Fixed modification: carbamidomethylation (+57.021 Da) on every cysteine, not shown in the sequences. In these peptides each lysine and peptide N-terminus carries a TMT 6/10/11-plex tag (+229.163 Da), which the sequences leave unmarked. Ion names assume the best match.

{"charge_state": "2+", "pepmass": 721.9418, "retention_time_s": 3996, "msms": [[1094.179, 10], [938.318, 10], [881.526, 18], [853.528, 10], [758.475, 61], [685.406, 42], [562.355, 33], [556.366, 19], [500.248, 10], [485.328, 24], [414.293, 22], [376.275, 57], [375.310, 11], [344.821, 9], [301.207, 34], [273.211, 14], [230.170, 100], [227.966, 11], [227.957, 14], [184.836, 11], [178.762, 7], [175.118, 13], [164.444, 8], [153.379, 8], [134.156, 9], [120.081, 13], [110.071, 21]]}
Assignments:
y1 +K: 376.275
y2 +W: 562.355
y4 +PV: 758.475
b1 +A: 301.207
b2 +L: 414.293
b3 +A: 485.328
b4 +A: 556.366
b5 +E: 685.406
b7 +PV: 881.526
a1: 273.211
a7: 853.528
tag ion: 230.170
Possible peptides:
1. ALAAEPVWK: 99%
Modifications: only the fixed ones | Chemical formula: C63[13C]8H113N13[15N]2O16 | Monoisotopic mass: 1441.8699 Da | Share of listed intensity explained: 73% | Bonds covered: 7 of 8 | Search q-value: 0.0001 | Residues the ladder does not order: P6-V7

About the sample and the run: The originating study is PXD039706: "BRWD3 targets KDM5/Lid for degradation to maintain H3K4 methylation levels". Source species: Drosophila melanogaster. Recorded for this sample: material: embryos; time: 18-24 h after egg laying; extract: anti-HA immunoprecipitation; mixed conditions: BRWD3-HA IP and Oregon-R control IP, 3 replicates each. The digesting enzyme was trypsin. Instrument and fragmentation method: Orbitrap Fusion, HCD.